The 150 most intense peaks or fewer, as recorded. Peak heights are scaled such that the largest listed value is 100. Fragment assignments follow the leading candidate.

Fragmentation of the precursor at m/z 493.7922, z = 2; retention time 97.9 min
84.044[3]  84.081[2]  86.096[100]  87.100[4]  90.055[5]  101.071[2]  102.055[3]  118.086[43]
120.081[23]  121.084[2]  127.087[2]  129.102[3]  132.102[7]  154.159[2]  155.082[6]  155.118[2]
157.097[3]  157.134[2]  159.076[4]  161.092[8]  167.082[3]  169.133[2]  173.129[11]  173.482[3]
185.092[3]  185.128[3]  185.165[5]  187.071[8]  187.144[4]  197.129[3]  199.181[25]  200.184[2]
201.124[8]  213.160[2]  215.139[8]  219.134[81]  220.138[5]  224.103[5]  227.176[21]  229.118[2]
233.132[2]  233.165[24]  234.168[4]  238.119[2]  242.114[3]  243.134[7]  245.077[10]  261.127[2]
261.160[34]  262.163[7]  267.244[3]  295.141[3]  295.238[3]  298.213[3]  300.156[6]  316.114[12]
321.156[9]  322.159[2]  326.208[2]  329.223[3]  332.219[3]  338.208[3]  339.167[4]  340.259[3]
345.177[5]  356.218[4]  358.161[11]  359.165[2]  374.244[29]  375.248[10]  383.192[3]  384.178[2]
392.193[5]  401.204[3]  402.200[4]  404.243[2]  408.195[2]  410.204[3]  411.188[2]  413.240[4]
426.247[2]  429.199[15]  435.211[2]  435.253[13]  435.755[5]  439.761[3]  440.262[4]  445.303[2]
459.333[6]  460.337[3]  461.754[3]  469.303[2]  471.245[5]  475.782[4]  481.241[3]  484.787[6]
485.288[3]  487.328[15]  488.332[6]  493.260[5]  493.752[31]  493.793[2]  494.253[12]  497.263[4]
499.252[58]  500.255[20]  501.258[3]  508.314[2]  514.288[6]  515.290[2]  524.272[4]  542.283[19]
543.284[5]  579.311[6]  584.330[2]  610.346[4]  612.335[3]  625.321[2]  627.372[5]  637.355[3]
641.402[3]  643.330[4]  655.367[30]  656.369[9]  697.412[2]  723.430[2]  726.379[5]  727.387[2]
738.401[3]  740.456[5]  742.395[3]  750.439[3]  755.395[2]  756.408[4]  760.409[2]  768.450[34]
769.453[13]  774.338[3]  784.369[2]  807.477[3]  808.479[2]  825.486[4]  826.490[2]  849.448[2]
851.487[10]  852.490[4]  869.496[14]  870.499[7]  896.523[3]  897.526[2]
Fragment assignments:
118.086  y1 +V
219.134  y2 +T
332.219  y3 +I
445.303  y4 +L
760.409  y7 +ADE
227.176  b2 +LL
298.213  b3 +A
413.240  b4 +D
542.283  b5 +E
655.367  b6 +L
768.450  b7 +I
869.496  b8 +T
201.124  y2-H2O
742.395  y7-H2O
524.272  b5-H2O
637.355  b6-H2O
750.439  b7-H2O
851.487  b8-H2O
199.181  a2
514.288  a5
627.372  a6
740.456  a7
484.787  p-H2O++
493.793  p++
157.134  int. LA-CO
159.076  int. AD-CO
185.128  int. LA
187.071  int. AD
187.144  int. IT-CO
197.129  int. IT-H2O
215.139  int. IT
243.134  int. EL
245.077  int. DE
300.156  int. LAD
316.114  int. ADE
338.208  int. ELI-H2O
356.218  int. ELI
358.161  int. DEL
429.199  int. LADE
471.245  int. DELI
84.044  immonium E-H2O
86.096  immonium L/I
102.055  immonium E
87.100  immonium L/I 13C
200.184  a2 13C
220.138  y2 13C
359.165  int. DEL 13C
485.288  p-H2O++ 13C
515.290  a5 13C
543.284  b5 13C
656.369  b6 13C
769.453  b7 13C
852.490  b8-H2O 13C
870.499  b8 13C
Plausible peptides:
1) LLADELITV: near certain
Mods: none; Intensity explained: 52%; Bond coverage: 7 of 8; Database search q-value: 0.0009; Source protein: Endophilin-B2 (SH3GLB2, Q9NR46); Position in protein: 356-364; Organism: Homo sapiens

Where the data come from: The sample derives from Homo sapiens. The study characterises the HLA class I immunopeptidome of an Ewing sarcoma cell line expressing HLA-A*02:01 to find presented epitopes of the tumour-associated antigen LOXHD1. Cells were analysed before and after interferon gamma exposure, and the eluted peptides were fractionated into pools before LC-MS. Sample conditions: run type: fraction series; strain: SK-N-MC expressing HLA-A*02:01; material: cells; health: Ewing sarcoma; treatment: interferon gamma; dose: 100 IU/mL; time: 24 h; extract: HLA class I peptides (bb7.2 immunoprecipitation); fraction: 10. The workflow contained no protease digestion step. MS2 spectra: HCD, acquired on Orbitrap Fusion.